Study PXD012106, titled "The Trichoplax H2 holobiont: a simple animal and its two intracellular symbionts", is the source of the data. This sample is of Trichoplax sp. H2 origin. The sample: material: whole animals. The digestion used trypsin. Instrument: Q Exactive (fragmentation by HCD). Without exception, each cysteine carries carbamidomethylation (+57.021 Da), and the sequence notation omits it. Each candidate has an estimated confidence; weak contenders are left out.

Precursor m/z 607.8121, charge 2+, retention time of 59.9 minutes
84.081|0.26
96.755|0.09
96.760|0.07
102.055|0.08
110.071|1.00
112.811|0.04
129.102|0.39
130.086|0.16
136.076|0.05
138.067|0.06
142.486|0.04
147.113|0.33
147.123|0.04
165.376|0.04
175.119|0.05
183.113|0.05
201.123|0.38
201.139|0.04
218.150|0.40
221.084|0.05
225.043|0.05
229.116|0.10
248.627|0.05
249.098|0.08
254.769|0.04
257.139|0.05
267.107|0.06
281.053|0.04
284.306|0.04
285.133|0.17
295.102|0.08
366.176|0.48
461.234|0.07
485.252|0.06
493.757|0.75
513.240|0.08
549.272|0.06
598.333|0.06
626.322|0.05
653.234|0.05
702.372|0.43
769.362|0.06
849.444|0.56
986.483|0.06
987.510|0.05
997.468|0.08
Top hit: VEHFLQNEAK
Certainty: 0.99
Mods: none | Precursor error: +0.4 ppm | Bonds covered: 7 of 9 | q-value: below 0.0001 | Protein match: 6-phosphogluconate dehydrogenase, decarboxylating (TRIADDRAFT_64046, B3S0A8) | Protein positions: 43-52 | Precursor neutral mass: 1213.610 Da | Residues whose order the peaks leave open: V1-E2, N7-E8
Fragment ions: imm K-17 84.081; imm E 102.055; imm H 110.071; y1-18 129.102; y1-17 130.086; y1 147.113; a2 201.123; y2 218.150; b2 229.116; internal EH-18 249.098; internal HF-28 257.139; internal EH 267.107; internal HF 285.133; b3 366.176; y4 461.234; y8-17(2+) 485.252; y8(2+) 493.757; b4 513.240; y9-18(2+) 549.272; a5 598.333; b5 626.322; y6 702.372; y7 849.444; b8 997.468